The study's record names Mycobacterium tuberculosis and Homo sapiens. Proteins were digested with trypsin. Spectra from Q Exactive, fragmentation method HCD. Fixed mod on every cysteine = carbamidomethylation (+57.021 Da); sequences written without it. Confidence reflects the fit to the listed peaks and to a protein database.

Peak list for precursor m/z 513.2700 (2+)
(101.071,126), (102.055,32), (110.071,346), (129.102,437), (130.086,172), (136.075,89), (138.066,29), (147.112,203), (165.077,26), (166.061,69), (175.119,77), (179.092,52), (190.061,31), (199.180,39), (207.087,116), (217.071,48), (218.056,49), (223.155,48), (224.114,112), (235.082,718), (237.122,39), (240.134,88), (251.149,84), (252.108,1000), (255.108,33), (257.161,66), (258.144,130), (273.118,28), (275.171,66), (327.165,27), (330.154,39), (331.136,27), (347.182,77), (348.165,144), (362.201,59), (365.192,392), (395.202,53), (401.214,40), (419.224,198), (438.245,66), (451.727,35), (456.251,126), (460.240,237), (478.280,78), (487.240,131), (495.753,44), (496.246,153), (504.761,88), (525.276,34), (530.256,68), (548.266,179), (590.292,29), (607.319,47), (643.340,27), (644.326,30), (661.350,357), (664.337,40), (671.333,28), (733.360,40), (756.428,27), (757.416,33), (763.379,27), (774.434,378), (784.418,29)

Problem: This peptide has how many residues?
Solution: Its length is 9 residues.

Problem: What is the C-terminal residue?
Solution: Lysine (K)

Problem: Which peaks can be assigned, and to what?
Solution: y1 (147.112); y2 (275.171); y3 (362.201); y4 (419.224); y5 (548.266); y6 (661.350); y7 (774.434); y8++ (456.251); b2 (252.108); b3 (365.192); b4 (478.280); b5 (607.319); b6 (664.337); y1-H2O (129.102); y1-NH3 (130.086); y2-H2O (257.161); y2-NH3 (258.144); y4-H2O (401.214); y5-H2O (530.256); y6-H2O (643.340); y6-NH3 (644.326); y7-H2O (756.428); b2-NH3 (235.082); b3-H2O (347.182); b3-NH3 (348.165); b5-NH3 (590.292); b7-H2O (733.360); a2 (224.114); prec-NH3++ (504.761); int. HL-CO (223.155); int. HL (251.149); int. GSQ-H2O (255.108); int. GSQ (273.118); Q immonium (101.071); E immonium (102.055); H immonium (110.071)

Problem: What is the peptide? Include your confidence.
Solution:
#1 NHLIEGSQK: firm

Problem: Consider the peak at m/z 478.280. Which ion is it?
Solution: The identity of the m/z 478.280 peak is b4: the first 4 residues (NHLI), charge 1+.

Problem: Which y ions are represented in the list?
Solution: y1, y2, y3, y4, y5, y6, y7 and y8.

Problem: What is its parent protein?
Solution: Secretoglobin family 3A member 1 (SCGB3A1, Q96QR1, Homo sapiens), residues 69 to 77.